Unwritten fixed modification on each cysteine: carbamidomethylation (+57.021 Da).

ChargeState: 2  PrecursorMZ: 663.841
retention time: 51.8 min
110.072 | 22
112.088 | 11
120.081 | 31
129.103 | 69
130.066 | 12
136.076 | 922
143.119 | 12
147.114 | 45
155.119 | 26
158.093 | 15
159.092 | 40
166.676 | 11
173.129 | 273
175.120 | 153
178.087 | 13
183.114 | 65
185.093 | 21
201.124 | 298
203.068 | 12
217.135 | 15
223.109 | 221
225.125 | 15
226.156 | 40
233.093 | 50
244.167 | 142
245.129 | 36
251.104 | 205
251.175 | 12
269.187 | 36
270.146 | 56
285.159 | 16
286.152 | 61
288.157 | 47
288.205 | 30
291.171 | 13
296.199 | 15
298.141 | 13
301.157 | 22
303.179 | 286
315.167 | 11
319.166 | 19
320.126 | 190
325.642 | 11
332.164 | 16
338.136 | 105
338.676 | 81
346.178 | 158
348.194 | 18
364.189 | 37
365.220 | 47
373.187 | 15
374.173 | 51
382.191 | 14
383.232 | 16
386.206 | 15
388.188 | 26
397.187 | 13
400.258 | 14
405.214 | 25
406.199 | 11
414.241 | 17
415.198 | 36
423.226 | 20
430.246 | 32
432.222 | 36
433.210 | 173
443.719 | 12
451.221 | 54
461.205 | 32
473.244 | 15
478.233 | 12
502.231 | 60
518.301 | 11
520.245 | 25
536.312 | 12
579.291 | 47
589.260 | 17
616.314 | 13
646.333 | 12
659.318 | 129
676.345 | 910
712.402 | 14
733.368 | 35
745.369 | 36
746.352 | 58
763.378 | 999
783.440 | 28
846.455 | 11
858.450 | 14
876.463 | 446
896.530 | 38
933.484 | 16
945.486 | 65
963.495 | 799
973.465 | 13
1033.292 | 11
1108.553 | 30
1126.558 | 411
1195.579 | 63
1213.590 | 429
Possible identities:
- ISYSLSPFEQR [99%]
Calculated monoisotopic mass: 1325.6616 Da
Intensity explained: 88%
From protein: Cytochrome b-c1 complex subunit 8 (UQCRQ, O14949)
Residues: 15-25
Organism: Homo sapiens
Residues the ladder does not order: none
Marked peaks:
imm(R-NH3)	112.088
imm(F)	120.081
imm(Y)	136.076
y_1-NH3	158.093
a_2	173.129
y_1	175.120
b_2-H2O	183.114
internal-SP	185.093
b_2	201.124
internal-PF-CO	217.135
internal-SY-CO	223.109
internal-SY-H2O	233.093
internal-PF	245.129
internal-SY	251.104
internal-SLS-H2O	270.146
y_2-NH3	286.152
internal-SLS	288.157
y_2	303.179
internal-SYS-H2O	320.126
internal-SPF	332.164
internal-SYS	338.136
y_5^2+	338.676
b_3-H2O	346.178
b_3	364.189
y_6-H2O^2+	373.187
internal-PFE	374.173
y_6^2+	382.191
y_3-NH3	415.198
a_4	423.226
y_3	432.222
b_4-H2O	433.210
b_4	451.221
internal-SPFE	461.205
y_8-H2O^2+	473.244
internal-PFEQ	502.231
y_4	579.291
y_5-NH3	659.318
y_5	676.345
y_6-H2O	745.369
y_6-NH3	746.352
y_6	763.378
y_7-H2O	858.450
y_7	876.463
y_8-H2O	945.486
y_8	963.495
y_9-H2O	1108.553
y_9	1126.558
y_10-H2O	1195.579
y_10	1213.590

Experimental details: Sample source (organism): Homo sapiens. Recorded for this sample: clinical group: histologically normal; time: adult; material: heart; extract: basic reversed-phase peptide fractionation; method: basic reversed-phase fractionation, LTQ Orbitrap Velos; fraction: 18. Spectra were acquired by HCD fragmentation.